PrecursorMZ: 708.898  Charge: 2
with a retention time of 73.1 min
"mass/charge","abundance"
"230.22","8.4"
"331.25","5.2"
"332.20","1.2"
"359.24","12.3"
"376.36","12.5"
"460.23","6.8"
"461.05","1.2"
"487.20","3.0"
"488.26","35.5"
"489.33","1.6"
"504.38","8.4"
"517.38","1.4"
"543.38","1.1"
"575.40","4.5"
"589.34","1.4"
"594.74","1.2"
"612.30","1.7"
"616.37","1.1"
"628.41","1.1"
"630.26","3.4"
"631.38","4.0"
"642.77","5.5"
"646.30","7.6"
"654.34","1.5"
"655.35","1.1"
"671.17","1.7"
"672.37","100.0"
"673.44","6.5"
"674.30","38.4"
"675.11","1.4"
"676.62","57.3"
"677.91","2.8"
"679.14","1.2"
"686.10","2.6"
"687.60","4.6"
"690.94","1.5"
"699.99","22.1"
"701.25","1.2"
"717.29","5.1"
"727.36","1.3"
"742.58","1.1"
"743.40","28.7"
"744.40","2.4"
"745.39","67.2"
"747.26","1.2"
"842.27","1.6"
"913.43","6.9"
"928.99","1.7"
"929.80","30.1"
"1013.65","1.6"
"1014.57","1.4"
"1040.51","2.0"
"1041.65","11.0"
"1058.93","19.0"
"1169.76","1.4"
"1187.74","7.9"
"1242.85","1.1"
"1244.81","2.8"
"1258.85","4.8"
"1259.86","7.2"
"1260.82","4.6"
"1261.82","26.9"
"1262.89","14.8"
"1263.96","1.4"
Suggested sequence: (+229.16)-EEWAPAQK(+229.16) [99%]
Modified residues: a TMT 6/10/11-plex tag on the N-terminus and a TMT 6/10/11-plex tag on K8
Molecular formula: C59[13C]8H103N13[15N]2O18
Share of listed intensity explained: 69%
Cleavages seen: 7 of 7
Protein match: MFS-type transporter (PAPYR_2293, A0ABQ8UQ13)
Location: 1458-1465
Measured neutral mass: 1415.781 Da
Order not shown by the fragments: none
Peaks accounted for: 331.25 a1; 359.24 b1; 376.36 y1; 460.23 a2; 487.20 y2-NH3; 488.26 b2; 489.33 b2 13C; 504.38 y2; 575.40 y3; 646.30 a3; 672.37 y4; 673.44 y4 13C; 674.30 b3; 675.11 b3 13C; 699.99 prec-H2O 2+; 743.40 y5; 744.40 y5 13C; 745.39 b4; 913.43 b6; 929.80 y6; 1041.65 b7 or y7-NH3; 1058.93 y7

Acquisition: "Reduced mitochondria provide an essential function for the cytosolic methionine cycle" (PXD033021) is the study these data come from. Taxonomy: Paratrimastix pyriformis. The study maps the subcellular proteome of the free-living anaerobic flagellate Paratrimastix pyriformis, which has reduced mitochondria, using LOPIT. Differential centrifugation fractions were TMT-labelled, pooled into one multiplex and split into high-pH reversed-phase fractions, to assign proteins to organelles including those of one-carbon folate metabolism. Conditions of this sample: material: cells; tmt channels: differential centrifugation subcellular fractions (LOPIT). Digestion of the proteins employed trypsin. Recorded with CID fragmentation (instrument: Orbitrap Fusion). Fragments were measured at unit resolution, so match them within 0.5 m/z.